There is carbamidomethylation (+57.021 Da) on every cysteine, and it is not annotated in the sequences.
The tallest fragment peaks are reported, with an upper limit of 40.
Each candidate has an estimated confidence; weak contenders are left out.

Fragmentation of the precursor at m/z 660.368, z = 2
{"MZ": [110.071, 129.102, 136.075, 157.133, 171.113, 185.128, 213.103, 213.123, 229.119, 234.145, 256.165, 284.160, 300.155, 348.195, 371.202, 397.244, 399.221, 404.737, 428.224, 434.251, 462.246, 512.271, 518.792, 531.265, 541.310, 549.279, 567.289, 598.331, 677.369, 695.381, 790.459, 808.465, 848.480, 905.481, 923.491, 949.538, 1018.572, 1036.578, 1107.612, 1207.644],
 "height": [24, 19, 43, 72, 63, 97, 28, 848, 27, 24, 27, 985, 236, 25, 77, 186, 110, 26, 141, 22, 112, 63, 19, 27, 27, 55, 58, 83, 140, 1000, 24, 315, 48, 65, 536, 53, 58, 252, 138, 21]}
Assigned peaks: {"y2 +SK": 234.145, "y3 +H": 371.202, "y4 +G": 428.224, "y5 +L": 541.310, "y6 +G": 598.331, "y7 +P": 695.381, "y7++": 348.195, "y8 +L": 808.465, "y8++": 404.737, "y9 +D": 923.491, "y9++": 462.246, "y10 +I": 1036.578, "y10++": 518.792, "y11 +A": 1107.612, "b2 +[Acetyl]-AV": 213.123, "b3 +A": 284.160, "b4 +I": 397.244, "b5 +D": 512.271, "b10": 949.538, "y1-H2O": 129.102, "y7-H2O": 677.369, "y8-H2O": 790.459, "y9-H2O": 905.481, "y10-H2O": 1018.572, "a2": 185.128, "a3": 256.165, "int VA": 171.113, "int ID": 229.119, "int AID": 300.155, "int VAID": 399.221, "int PGLGHS": 549.279, "imm H": 110.071}
First choice: [Acetyl]-AVAIDLPGLGHSK (firm)
Modified residues: acetylation on the N-terminus
Chemical formula: C59H98N16O18
Protein: Putative protein-lysine deacylase ABHD14B (ABHD14B, Q96IU4)
Protein positions: 64-76
Species: Homo sapiens
Observed mass: 1318.721 Da
Stretches of unproven order: A1-V2, S12-K13

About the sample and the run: Sample species: Homo sapiens. The proteins underwent trypsin digestion. MS/MS fragmentation: HCD.